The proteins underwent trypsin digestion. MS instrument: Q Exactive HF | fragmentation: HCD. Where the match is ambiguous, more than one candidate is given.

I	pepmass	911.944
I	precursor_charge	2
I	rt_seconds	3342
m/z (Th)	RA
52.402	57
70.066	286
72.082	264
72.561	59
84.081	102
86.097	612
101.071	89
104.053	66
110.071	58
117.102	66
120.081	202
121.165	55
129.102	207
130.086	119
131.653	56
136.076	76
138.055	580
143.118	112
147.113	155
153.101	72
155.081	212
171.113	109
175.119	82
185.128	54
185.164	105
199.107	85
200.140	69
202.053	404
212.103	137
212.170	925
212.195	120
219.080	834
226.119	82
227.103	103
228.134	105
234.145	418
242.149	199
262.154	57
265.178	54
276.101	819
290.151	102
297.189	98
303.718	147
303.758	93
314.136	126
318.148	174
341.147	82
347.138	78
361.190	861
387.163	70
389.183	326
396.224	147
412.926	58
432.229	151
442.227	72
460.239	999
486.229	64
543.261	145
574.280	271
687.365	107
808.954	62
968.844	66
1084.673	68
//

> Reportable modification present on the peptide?
Yes, namely oxidation on M2 and oxidation on M6.

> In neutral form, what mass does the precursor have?
Subtract 1.00728 from the m/z and multiply the result by 2: 1821.873 Da.

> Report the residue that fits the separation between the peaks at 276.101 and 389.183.
The gap equals 113.082 and corresponds to leucine or isoleucine (L/I), which has a residue mass of 113.084.

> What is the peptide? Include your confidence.
  AM[Oxidation]GIAM[Oxidation]FGPIDINPESK - 99%

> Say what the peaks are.
y1	147.113
y2	234.145
y4	460.239
y5	574.280
y6	687.365
b2	219.080
b3	276.101
b4	389.183
y1-H2O	129.102
y1-NH3	130.086
y4-H2O	442.227
b2-CH4SO	155.081
b3-CH4SO	212.103
b5-CH4SO	396.224
b6-CH4SO	543.261
a4	361.190
internal-GI-CO	143.118
internal-GI	171.113
internal-IA	185.128
internal-PE-CO	199.107
internal-IN-CO	200.140
internal-PE	227.103
internal-IN	228.134
internal-GIA	242.149
internal-PES	314.136
internal-M[Oxidation]GI	318.148
internal-NPE	341.147
P immonium	70.066
K-NH3 immonium	84.081
L/I immonium	86.097
M immonium	104.053
F immonium	120.081

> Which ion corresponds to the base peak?
The peak at m/z 460.239 belongs to y4, i.e. the last 4 residues (PESK), charge 1+.

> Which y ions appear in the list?
y1, y2, y4, y5 and y6.

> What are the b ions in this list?
b2, b3 and b4.